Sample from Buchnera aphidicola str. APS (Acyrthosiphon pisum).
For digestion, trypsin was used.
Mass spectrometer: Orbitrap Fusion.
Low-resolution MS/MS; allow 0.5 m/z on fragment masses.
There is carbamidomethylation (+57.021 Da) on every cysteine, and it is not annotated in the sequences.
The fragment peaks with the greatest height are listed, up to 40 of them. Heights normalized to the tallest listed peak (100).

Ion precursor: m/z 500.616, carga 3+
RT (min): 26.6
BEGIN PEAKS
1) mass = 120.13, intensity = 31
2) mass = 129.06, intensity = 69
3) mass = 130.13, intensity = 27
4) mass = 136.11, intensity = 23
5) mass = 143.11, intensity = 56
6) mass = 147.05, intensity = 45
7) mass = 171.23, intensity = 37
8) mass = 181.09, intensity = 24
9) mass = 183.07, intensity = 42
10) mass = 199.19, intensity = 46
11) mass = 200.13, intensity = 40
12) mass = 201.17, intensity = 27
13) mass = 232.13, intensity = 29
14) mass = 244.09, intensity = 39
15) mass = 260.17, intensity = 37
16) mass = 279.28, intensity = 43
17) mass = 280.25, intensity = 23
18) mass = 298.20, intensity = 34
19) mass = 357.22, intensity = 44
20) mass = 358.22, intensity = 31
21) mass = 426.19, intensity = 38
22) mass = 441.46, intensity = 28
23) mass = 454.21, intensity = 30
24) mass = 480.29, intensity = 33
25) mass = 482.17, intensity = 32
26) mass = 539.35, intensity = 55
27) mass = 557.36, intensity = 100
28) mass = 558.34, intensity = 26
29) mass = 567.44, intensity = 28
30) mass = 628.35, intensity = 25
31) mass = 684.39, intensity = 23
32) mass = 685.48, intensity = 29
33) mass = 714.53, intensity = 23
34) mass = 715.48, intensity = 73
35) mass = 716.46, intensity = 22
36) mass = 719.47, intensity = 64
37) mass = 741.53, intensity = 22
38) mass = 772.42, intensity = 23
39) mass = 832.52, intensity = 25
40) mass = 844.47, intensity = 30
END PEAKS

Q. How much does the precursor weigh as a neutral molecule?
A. 1498.826 Da = 3 × (m/z − 1.00728).

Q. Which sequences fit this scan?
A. EAKDLVESAPTVLK (high, 99%)

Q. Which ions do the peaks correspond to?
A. 129.06 = y1-H2O, 147.05 = y1, 183.07 = b2-H2O, 260.17 = y2, 279.28 = b5++ or y5++, 426.19 = b4-H2O, 557.36 = y5, 558.34 = y5 isotope, 628.35 = y6, 715.48 = y7, 716.46 = y7 isotope, 844.47 = y8

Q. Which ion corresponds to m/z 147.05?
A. For m/z 147.05, the assignment is y1: the last residue (K), charge 1+.

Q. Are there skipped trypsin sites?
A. 1, on the C-terminal side of K3.

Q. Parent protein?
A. Large ribosomal subunit protein bL12 (rplL, P57147), residues 84 to 97.